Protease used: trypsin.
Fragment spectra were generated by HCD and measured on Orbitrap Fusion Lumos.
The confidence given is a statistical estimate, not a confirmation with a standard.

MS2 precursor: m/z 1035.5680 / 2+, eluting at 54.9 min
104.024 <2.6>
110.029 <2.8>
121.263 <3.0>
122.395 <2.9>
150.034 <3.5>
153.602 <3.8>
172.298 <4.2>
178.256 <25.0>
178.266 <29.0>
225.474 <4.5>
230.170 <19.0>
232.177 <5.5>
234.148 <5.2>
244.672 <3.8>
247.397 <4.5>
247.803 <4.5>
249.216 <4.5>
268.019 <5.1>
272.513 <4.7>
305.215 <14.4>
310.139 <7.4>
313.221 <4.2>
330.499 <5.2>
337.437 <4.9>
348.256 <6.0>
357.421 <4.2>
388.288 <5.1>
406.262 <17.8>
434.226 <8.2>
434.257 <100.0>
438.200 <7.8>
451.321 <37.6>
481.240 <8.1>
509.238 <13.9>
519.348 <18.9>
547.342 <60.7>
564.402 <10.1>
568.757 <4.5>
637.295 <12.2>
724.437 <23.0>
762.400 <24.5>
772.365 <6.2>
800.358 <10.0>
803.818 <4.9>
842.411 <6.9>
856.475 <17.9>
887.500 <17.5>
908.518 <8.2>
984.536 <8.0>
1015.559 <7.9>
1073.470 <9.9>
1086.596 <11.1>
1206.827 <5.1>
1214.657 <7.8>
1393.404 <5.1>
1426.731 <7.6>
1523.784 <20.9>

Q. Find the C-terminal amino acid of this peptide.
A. The residue is lysine (K).

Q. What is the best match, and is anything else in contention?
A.
1. (tmtpro)-ELPPDQAQYC(cam)IK(tmtpro) (0.99)

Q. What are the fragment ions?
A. 434.257 = b1, 547.342 = b2, 451.321 = y1, 762.400 = y10²⁺, 724.437 = y3, 1523.784 = y10, 519.348 = a2, 856.475 = b5, 406.262 = a1, 887.500 = y4, 305.215 = tag ion, 509.238 = int PPDQA, 637.295 = int PPDQAQ, 1086.596 = y6, 564.402 = y2, 984.536 = b6, 1015.559 = y5, 438.200 = int PPDQ, 1214.657 = y7, 1426.731 = y9, 310.139 = int PPD

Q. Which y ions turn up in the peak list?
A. y1, y2, y3, y4, y5, y6, y7, y9 and y10.

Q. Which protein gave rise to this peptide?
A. Alpha-actinin-2 (Actn2, Q9JI91), residues 853 to 864.

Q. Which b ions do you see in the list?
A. b1, b2, b5 and b6.

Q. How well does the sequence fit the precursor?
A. Taking 1035.5629 as the calculated m/z, the error equals +4.9 ppm.